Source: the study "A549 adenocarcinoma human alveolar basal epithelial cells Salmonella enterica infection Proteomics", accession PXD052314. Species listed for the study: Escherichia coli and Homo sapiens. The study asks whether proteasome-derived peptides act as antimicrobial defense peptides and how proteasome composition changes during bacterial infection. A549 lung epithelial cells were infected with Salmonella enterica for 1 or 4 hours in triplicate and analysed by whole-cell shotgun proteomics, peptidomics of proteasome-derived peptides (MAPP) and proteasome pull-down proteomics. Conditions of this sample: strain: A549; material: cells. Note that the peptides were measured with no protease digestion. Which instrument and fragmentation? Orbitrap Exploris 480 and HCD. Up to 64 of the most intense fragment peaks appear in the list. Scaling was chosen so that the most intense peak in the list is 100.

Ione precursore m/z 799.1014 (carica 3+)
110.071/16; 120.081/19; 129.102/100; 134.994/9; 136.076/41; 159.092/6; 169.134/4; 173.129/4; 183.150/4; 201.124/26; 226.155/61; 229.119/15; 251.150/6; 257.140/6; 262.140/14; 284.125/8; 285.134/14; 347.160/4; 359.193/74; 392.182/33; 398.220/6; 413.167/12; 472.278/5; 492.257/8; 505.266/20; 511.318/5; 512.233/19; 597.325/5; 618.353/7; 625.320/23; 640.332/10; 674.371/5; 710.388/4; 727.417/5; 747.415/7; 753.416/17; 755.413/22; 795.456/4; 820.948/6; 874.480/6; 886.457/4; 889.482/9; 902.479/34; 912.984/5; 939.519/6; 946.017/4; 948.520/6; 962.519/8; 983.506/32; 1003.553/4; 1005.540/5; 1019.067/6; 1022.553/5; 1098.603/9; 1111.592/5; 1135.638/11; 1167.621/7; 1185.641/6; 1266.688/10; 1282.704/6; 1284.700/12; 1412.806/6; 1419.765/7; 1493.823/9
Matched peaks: y2 = 262.140, y3 = 359.193, y4 = 472.278, y8 = 886.457, y9 = 983.506, y9 2+ = 492.257, y10 = 1111.592, y14 = 1493.823, y14 2+ = 747.415, y15 2+ = 820.948, y16 2+ = 889.482, y17 2+ = 946.017, b2 = 229.119, b3 = 392.182, b4 = 505.266, b5 = 618.353, b6 = 755.413, b7 = 902.479, b9 = 1098.603, b10 = 1185.641, b11 = 1284.700, b12 = 1412.806, b16 2+ = 912.984, b17 2+ = 962.519, b18 2+ = 1019.067, y11-NH3 2+ = 597.325, b10-H2O = 1167.621, b11-H2O = 1266.688, a2 = 201.124, a6 = 727.417, a7 = 874.480, int(KP) = 226.155, int(IH) = 251.150, int(HF-CO) = 257.140, int(PGE) = 284.125, int(HF) = 285.134, int(IHF) = 398.220, int(PGEE) = 413.167, int(PGEEV) = 512.233, int(PGEEVI) = 625.320, imm(H) = 110.071, imm(F) = 120.081, imm(Y) = 136.076
Peptide candidates:
  DLYLIHFPVSVKPGEEVIPKD	0.99
Molecular formula: C113H175N25O32 | Calculated monoisotopic mass: 2394.2835 Da | Mass error: -0.5 ppm | Matched intensity: 74% | Cleavages seen: 15 of 20 | Neutral mass: 2394.282 Da | Residues whose order the peaks leave open: D1-L2, P8-V9, G14-E16, K20-D21